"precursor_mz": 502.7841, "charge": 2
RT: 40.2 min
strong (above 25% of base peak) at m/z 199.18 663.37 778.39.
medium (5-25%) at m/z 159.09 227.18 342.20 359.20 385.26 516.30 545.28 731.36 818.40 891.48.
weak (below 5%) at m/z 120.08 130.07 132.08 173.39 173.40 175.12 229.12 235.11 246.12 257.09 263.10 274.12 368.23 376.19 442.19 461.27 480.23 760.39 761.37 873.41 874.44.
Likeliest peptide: LLDFMPIR, 0.99
Mods: none | Formula: C47H77N11O11S | Theoretical neutral mass: 1003.5525 Da | Precursor mass error: +1.2 ppm | Protein match: Trehalase (FEAC_05640, A0A0D8FX71) | Residues: 87-94 | Taxon: Ferrimicrobium acidiphilum | Precursor neutral mass: 1003.554 Da | Stretches of unproven order: P6-I7
What each peak is: 175.12 = y1+, 385.26 = y3+, 516.30 = y4+, 663.37 = y5+, 778.39 = y6+, 891.48 = y7+, 227.18 = b2+, 342.20 = b3+, 368.23 = y3-NH3+, 760.39 = y6-H2O+, 761.37 = y6-NH3+, 199.18 = a2+, 229.12 = LD internal, 235.11 = DF-CO internal, 263.10 = DF internal, 376.19 = LDF internal, 120.08 = imm(F)
Apparently also in the isolation window: WSWWPSR, charge 2, m/z 502.74; its peaks: 274.12 = b2+, 359.20 = y3+, 545.28 = y4+, 731.36 = y5+, 818.40 = y6+

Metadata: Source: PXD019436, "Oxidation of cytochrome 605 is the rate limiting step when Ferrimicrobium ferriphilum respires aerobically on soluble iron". This one is from Ferrimicrobium acidiphilum DSM 19497. The sample: run type: fraction series; strain: DSM 19497; material: cells; fraction: basic reverse phase fraction 04. Proteins were proteolysed with trypsin. The mass spectrometer used was Orbitrap Fusion, with HCD as the fragmentation method.